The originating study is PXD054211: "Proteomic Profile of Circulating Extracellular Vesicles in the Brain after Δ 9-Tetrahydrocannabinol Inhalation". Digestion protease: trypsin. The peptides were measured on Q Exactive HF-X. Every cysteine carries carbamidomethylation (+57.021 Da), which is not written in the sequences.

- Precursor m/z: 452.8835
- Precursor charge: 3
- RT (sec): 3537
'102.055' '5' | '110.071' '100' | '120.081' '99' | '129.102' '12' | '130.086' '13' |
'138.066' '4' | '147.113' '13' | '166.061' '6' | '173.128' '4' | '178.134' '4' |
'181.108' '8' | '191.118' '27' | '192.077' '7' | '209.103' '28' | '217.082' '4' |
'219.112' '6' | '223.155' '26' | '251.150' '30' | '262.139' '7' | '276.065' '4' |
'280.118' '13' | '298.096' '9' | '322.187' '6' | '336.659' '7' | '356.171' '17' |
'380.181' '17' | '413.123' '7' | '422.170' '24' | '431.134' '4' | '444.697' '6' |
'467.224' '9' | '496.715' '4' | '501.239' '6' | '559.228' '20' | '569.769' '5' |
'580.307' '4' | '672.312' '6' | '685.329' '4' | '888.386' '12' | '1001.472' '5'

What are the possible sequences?
FAHLSELHCDK (confident, 99%)

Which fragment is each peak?
Imm-H = 110.071 | Imm-F = 120.081 | internal HL = 251.150 | internal AH = 209.103 | a(2) = 191.118 | internal HL-28 = 223.155 | y(3) = 422.170 | y(4) = 559.228 | y(9)(3+) = 380.181 | b(3) = 356.171 | y(1) = 147.113 | y(4)(2+) = 280.118 | y(1)-17 = 130.086 | y(1)-18 = 129.102 | y(7) = 888.386 | internal HLSE = 467.224 | internal HC = 298.096 | internal AH-28 = 181.108 | y(2) = 262.139 | y(5)(2+) = 336.659 | internal HCD = 413.123 | y(5) = 672.312 | y(7)(2+) = 444.697 | b(2) = 219.112 | internal AHL = 322.187 | y(8)(2+) = 501.239 | y(9)(2+) = 569.769 | y(8) = 1001.472 | Imm-E = 102.055 | internal CD = 276.065 | internal SE = 217.082 | b(6) = 685.329